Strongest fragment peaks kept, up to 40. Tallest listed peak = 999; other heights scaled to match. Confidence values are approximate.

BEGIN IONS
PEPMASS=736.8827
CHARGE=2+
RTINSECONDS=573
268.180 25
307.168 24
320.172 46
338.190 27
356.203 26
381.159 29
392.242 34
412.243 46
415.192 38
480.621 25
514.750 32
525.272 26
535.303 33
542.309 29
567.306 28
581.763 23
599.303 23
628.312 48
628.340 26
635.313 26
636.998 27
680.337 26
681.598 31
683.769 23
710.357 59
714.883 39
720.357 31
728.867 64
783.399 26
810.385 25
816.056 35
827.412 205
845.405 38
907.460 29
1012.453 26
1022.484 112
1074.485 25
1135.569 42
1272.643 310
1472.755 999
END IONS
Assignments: 907.460 = y8; 1022.484 = y9; 1135.569 = y10; 1272.643 = y11; 680.337 = b6; 827.412 = b7; 514.750 = b9^2; 635.313 = b11^2; 628.340 = y6-H2O; 628.312 = y11-NH3^2; 320.172 = b3-H2O; 810.385 = b7-NH3; 1472.755 = precursor
Match: SLHLDNFSNQIGK
Confidence in the match: firm, 99%
Modified residues: none
Chemical formula: C64H101N19O21
Calculated monoisotopic mass: 1471.7419 Da
Mass error: +6.0 ppm
Share of listed intensity explained: 69%
Backbone bonds with an ion: 8 of 12
Precursor neutral mass: 1471.751 Da
Order taken from the database: S1-L2, S8-N9, Q10-I11, G12-K13

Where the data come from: The protein sample was treated with trypsin for digestion.